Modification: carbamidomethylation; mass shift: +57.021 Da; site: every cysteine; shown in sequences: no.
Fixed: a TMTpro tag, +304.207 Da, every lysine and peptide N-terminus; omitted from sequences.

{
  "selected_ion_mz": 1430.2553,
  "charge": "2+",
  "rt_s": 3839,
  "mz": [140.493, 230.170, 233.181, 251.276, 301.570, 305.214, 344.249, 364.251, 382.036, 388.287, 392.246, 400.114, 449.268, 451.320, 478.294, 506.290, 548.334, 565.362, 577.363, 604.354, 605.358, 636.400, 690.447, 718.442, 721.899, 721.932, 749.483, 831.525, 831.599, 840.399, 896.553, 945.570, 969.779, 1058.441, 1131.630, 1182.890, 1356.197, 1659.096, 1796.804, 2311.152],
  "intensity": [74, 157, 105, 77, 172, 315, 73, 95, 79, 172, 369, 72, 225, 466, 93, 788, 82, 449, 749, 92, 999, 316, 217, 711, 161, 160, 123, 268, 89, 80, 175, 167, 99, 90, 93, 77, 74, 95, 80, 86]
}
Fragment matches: 451.320 y1, 565.362 y2, 636.400 y3, 749.483 y4, 896.553 y5, 392.246 b1, 449.268 b2, 506.290 b3, 605.358 b4, 718.442 b5, 831.525 b6, 945.570 b7, 1131.630 b9, 548.334 y2-NH3, 364.251 a1, 478.294 a3, 577.363 a4, 690.447 a5, 305.214 intact tag
Best hit: SGGVILNGEGTDTNTQDFLANK, probability 0.99
PTMs: only the fixed ones; Share of listed intensity explained: 76%; Bond coverage: 13 of 21; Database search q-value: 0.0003; Neutral mass: 2858.496 Da; Order not fixed by the main ion series: G8-E9, G10-D17

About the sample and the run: The sample was taken from Rattus norvegicus. Recorded for this sample: material: whole brain. Enzymatic digestion was performed using trypsin. Peptides were fragmented with HCD and the spectra were recorded on Orbitrap Fusion.